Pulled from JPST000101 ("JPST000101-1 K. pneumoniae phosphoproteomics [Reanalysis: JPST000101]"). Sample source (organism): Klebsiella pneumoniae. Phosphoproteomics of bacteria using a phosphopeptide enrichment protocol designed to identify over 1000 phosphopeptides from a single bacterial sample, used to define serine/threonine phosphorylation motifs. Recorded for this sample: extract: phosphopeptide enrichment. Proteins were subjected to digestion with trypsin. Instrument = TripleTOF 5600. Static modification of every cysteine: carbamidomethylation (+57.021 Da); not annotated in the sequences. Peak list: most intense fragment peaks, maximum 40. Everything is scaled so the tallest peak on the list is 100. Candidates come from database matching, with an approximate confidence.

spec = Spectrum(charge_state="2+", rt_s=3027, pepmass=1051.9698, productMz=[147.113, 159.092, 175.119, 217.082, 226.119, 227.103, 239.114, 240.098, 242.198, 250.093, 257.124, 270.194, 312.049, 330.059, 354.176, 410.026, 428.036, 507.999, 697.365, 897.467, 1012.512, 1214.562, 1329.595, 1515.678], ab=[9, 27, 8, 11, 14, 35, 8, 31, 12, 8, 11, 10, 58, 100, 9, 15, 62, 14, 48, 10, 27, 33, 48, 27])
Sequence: RIPSAGDLSDSDDWSEQQP, probability 90%
Monoisotopic mass: 2101.9189 Da | Bond coverage: 7 of 18 | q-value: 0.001 | Protein: DNA gyrase inhibitor YacG (yacG, A6T4P3) | Residues: 46-64 | Organism: Klebsiella pneumoniae | Measured neutral mass: 2101.925 Da
Ions assigned:
159.092,imm. W
217.082,internal-SE
226.119,y2-H2O
227.103,y2-NH3
242.198,a2
257.124,internal-QQ
270.194,b2
354.176,y3-H2O
697.365,b7
897.467,b9
1012.512,b10
1214.562,b12
1329.595,b13
1515.678,b14